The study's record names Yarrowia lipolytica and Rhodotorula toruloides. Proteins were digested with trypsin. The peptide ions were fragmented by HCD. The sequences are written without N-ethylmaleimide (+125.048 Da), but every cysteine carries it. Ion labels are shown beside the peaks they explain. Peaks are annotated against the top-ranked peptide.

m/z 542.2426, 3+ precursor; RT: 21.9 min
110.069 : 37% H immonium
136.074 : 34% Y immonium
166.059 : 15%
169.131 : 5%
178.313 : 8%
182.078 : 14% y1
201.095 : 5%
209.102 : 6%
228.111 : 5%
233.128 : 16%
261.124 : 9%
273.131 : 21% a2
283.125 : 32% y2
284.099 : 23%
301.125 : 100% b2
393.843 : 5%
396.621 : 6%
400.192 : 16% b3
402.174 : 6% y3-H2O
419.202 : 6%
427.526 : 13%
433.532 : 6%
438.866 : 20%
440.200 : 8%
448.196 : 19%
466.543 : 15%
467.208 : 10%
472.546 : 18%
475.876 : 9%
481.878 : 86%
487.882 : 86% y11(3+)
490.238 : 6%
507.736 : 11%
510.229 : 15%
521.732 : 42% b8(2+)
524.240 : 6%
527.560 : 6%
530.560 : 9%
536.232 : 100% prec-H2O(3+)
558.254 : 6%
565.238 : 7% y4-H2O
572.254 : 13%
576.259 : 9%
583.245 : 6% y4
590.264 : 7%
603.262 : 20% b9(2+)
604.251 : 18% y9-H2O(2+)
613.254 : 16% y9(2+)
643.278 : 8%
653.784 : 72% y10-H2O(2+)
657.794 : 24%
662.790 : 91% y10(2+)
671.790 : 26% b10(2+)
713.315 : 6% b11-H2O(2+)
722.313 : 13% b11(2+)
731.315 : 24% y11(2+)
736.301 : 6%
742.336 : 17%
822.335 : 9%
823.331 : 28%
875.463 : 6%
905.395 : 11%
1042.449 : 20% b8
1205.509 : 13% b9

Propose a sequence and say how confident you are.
{"YHVQNREDYHTY": 0.99}